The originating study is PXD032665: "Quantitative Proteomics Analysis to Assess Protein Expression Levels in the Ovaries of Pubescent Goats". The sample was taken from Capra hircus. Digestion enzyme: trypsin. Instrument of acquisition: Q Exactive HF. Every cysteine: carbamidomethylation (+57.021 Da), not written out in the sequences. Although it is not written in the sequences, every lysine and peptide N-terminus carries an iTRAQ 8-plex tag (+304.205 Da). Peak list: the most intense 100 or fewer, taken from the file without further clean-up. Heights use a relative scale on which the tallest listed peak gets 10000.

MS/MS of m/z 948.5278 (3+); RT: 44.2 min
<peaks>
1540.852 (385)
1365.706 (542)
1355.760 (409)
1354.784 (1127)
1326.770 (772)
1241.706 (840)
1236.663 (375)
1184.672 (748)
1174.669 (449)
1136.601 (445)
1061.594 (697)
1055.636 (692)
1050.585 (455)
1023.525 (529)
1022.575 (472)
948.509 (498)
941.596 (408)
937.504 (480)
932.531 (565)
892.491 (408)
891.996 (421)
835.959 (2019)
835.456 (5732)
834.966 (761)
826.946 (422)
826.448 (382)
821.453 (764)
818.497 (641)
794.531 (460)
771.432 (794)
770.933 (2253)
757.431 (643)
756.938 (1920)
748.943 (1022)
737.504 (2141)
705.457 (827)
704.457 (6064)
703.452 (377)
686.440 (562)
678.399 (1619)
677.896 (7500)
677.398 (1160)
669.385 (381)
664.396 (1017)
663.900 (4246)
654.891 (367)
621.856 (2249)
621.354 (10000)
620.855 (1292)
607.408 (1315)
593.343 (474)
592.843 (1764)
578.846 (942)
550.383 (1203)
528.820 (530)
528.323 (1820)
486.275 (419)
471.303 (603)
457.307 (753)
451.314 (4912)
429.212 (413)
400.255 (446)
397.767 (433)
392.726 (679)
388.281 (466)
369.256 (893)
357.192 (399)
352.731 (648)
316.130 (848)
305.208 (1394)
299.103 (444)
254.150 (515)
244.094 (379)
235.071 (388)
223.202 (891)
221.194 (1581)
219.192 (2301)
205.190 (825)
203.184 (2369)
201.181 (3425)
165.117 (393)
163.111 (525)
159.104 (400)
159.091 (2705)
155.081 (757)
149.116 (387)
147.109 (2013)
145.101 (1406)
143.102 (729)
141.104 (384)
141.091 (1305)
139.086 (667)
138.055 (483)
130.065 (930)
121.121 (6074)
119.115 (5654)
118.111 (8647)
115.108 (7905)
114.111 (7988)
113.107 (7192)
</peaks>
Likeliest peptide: KGFNEGLWEIENNPGVK (99%)
PTMs: only the fixed ones
Elemental formula: C108[13C]21H203N32[15N]3O36
Precursor error: -4.6 ppm
Intensity explained: 73%
Backbone bonds with an ion: 16 of 16
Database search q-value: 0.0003
Precursor neutral mass: 2842.562 Da
Residues the ladder does not order: none
Peak annotations:
113.107  reporter
114.111  reporter
115.108  reporter
118.111  reporter
119.115  reporter
121.121  reporter
155.081  int. PG
159.091  imm(W)
254.150  int. PGV
305.208  intact tag
316.130  int. WE
352.731  y4 2+
357.192  int. GLW
369.256  b1 2+
397.767  b2 2+
429.212  int. LWE
451.314  y1
471.303  b3 2+
528.323  b4 2+
528.820  b4 2+ 13C
550.383  y2
592.843  b5 2+
593.343  b5 2+ 13C
607.408  y3
621.354  b6 2+
621.856  b6 2+ 13C
669.385  b7-NH3 2+
677.896  b7 2+
678.399  b7 2+ 13C
686.440  y4-H2O
704.457  y4
705.457  y4 13C
737.504  b1
770.933  b8 2+
771.432  b8 2+ 13C
794.531  b2
818.497  y5
821.453  y12-H2O 2+
826.448  b9-H2O 2+
826.946  b9-NH3 2+
835.456  b9 2+
835.959  b9 2+ 13C
891.996  b10 2+
892.491  b10 2+ 13C
932.531  y6
941.596  b3
1055.636  b4
1061.594  y7
1174.669  y8
1184.672  b5
1241.706  b6
1354.784  b7
1540.852  b8